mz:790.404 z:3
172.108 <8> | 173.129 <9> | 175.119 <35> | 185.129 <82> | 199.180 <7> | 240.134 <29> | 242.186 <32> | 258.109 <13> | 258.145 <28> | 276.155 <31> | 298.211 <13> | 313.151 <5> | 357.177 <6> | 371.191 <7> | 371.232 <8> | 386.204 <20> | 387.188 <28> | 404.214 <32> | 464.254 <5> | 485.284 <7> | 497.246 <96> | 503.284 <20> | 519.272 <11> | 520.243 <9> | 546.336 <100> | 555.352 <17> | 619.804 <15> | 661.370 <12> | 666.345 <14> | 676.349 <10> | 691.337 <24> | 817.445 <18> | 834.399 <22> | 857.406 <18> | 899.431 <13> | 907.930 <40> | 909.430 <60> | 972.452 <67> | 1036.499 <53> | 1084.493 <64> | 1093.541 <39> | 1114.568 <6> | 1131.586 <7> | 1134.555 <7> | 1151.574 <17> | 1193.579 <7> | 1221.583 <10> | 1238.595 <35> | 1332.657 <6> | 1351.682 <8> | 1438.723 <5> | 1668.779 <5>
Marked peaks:
276.155: y2
404.214: y3
503.284: y4
666.345: y5
909.430: y7
519.272: y8++
1151.574: y9
1238.595: y10
619.804: y10++
1351.682: y11
676.349: y11++
1438.723: y12
834.399: y14++
907.930: y15++
972.452: y16++
1036.499: y17++
691.337: y17+++
185.129: b2
298.211: b3
555.352: b5
817.445: b7
258.145: y2-H2O
386.204: y3-H2O
387.188: y3-NH3
1134.555: y9-NH3
1221.583: y10-NH3
899.431: y15-NH3++
1114.568: b10-NH3
242.186: int LK
258.109: int QE
357.177: int VQE
520.243: int KEFD
First choice: ALLKEFDNSLSNKENYVQEK [99%]
Modified residues: none
Monoisotopic mass: 2368.1911 Da
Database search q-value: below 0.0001
Species: Mus musculus

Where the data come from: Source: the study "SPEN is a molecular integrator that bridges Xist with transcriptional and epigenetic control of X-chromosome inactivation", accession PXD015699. Sample species: Mus musculus. The sample: material: nuclear extract; extract: GFP-trap immunoprecipitate. Enzymatic digestion was performed using trypsin. Fragmentation by HCD; spectra measured on Q Exactive HF-X.